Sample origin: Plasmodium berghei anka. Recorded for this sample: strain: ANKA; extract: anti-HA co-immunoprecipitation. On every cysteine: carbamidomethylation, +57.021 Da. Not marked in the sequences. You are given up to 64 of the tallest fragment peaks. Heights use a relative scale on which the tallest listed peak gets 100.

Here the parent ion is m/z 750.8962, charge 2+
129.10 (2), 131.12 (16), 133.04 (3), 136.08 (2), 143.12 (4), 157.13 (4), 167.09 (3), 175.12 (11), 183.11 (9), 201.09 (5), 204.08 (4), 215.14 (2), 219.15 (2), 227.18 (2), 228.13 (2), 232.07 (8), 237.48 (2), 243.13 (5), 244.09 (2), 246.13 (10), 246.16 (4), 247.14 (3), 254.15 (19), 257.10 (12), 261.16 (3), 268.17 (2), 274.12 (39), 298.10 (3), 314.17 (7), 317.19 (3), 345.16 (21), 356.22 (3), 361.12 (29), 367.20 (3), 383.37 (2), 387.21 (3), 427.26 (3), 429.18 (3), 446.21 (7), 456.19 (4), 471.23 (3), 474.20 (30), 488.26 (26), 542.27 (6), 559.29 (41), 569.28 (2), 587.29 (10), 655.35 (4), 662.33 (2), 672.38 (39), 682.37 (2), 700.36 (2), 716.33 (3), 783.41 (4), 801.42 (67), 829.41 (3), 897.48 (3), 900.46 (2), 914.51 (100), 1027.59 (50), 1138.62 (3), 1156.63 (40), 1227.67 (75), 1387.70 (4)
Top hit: unassigned
Neutral mass: 1499.778 Da